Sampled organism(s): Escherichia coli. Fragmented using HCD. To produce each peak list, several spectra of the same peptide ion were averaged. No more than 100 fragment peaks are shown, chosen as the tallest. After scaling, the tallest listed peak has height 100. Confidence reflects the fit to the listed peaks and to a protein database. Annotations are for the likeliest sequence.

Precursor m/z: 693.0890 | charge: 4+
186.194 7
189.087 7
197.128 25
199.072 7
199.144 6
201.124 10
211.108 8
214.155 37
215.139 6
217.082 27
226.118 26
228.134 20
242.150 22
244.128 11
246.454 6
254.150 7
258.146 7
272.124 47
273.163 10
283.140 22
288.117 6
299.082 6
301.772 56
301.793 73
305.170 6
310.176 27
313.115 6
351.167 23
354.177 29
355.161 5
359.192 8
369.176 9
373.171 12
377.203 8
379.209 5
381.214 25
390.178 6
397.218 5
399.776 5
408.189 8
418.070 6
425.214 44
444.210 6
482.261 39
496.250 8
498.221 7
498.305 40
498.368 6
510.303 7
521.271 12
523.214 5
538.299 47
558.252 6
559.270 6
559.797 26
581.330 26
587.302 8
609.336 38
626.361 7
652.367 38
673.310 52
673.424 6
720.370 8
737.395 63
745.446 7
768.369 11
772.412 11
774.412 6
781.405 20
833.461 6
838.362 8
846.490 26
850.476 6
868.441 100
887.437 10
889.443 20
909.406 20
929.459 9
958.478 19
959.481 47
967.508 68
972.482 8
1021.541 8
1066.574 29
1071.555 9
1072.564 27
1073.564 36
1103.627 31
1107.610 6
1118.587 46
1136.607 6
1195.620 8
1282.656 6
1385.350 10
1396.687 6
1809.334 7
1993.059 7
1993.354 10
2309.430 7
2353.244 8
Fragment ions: 310.176 [y2], 381.214 [y3], 482.261 [y4], 581.330 [y5], 652.367 [y6], 781.405 [y7], 868.441 [y8], 967.508 [y9], 1066.574 [y10], 1195.620 [y11], 1282.656 [y12], 1396.687 [y13], 283.140 [b3], 354.177 [b4], 425.214 [b5], 538.299 [b6], 609.336 [b7], 737.395 [b8], 850.476 [b9], 408.189 [b5-NH3], 521.271 [b6-NH3], 720.370 [b8-NH3], 397.218 [a5], 510.303 [a6], 288.117 [int. SEA]
Candidates, best first: {"GPQAALAQIS(ph)GLDANSEVVSEAVTAYK": "medium", "GPQAALAQISGLDANS(ph)EVVSEAVTAYK": "very low"}
The doubt is over which residue is modified.
Protein: Mannitol-1-phosphate 5-dehydrogenase (mtlD, P09424); Location: 353-379; Organism: Escherichia coli